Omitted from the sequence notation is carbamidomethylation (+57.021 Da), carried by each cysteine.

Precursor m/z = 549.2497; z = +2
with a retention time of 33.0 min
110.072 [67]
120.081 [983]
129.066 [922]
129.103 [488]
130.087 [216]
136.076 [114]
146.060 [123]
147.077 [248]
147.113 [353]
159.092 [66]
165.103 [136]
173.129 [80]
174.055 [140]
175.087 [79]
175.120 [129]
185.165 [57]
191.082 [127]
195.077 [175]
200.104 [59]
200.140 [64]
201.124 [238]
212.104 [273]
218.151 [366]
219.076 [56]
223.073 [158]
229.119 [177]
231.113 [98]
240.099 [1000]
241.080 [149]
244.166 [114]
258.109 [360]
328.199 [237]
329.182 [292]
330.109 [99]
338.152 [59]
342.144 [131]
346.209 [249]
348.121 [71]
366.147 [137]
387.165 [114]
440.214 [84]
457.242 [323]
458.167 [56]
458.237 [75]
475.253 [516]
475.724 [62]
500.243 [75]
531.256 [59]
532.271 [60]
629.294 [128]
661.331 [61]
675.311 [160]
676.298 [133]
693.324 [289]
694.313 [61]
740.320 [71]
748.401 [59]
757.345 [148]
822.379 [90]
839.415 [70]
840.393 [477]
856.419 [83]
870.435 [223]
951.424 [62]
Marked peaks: y1 (147.113) | y2 (218.151) | y3 (346.209) | y4 (475.253) | y5 (693.324) | y6 (840.393) | b2 (258.109) | y1-18 (129.103) | y1-17 (130.087) | y2-18 (200.140) | y2-17 (201.124) | y3-18 (328.199) | y3-17 (329.182) | y4-18 (457.242) | y5-18 (675.311) | y5-17 (676.298) | y6-18 (822.379) | y7-17 (951.424) | y7-18^2 (475.724) | b2-18 (240.099) | b2-17 (241.080) | b3-18 (387.165) | internal-QA (200.104) | internal-W(+31.99)E-18 (330.109) | internal-FW(+31.99)-28 (338.152) | internal-W(+31.99)E (348.121) | internal-FW(+31.99) (366.147) | F immonium (120.081) | W immonium (159.092)
Leading candidate: EQFW(+31.99)EQAK, strong
PTMs: dioxidation on W4 | Calculated monoisotopic mass: 1096.4825 Da | Precursor error: +2.1 ppm | Intensity explained: 62% | Bond coverage: 6 of 7 | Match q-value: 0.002 | Protein match: Drebrin (DBN1, Q16643) | Location: 178-185 | Organism: Homo sapiens | Measured neutral mass: 1096.485 Da

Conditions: Organism: Homo sapiens. Proteolytic enzyme: trypsin. The instrument was Q Exactive, and the fragmentation method was HCD.